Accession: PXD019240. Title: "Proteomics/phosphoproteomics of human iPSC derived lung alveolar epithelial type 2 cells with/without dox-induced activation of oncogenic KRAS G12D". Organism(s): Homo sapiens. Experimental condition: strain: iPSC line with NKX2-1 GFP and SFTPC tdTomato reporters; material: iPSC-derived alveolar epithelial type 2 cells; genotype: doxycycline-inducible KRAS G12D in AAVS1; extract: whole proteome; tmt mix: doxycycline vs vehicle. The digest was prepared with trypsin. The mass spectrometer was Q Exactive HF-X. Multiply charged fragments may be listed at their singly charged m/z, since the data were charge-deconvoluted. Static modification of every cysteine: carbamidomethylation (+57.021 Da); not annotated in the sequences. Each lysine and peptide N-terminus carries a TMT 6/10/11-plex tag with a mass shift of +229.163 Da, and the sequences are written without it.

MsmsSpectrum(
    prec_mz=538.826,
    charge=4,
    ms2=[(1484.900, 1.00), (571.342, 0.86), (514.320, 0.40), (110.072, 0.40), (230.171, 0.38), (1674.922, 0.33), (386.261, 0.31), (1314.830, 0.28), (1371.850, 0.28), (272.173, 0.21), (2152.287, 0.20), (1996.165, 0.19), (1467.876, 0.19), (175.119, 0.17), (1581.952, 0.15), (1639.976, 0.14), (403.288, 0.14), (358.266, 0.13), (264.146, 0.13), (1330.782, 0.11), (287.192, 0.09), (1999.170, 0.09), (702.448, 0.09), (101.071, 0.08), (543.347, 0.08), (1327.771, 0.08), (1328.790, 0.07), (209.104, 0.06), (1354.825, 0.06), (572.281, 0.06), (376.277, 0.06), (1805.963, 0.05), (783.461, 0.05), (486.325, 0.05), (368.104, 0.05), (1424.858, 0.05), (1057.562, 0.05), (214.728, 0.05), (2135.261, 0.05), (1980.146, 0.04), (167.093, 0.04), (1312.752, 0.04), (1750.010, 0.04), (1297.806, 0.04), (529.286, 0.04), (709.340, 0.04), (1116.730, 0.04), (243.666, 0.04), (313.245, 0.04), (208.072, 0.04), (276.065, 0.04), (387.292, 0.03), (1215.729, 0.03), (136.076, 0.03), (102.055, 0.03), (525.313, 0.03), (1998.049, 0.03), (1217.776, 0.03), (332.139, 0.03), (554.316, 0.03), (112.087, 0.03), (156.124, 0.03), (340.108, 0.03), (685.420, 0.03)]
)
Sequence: GVQGPP[Oxidation]GPTGKP[Oxidation]GKR
How sure: moderate
Peak annotations: imm. Q = 101.071; imm. R-NH3 = 112.087; y1 = 175.119; whole tag = 230.171; b1 = 287.192; a2 = 358.266; b2 = 386.261; a3 = 486.325; b3 = 514.320; a4 = 543.347; b4-NH3 = 554.316; b4 = 571.342; y4-NH3 = 685.420; y4 = 702.448; int(P[Oxidation]GPTGK) = 783.461; y6 = 1116.730; y7 = 1217.776; y8-NH3 = 1297.806; y8 = 1314.830; y9-NH3 = 1354.825; y9 = 1371.850; y10-NH3 = 1467.876; y10 = 1484.900; y11 = 1581.952; y13-NH3 = 1750.010; p = 2152.287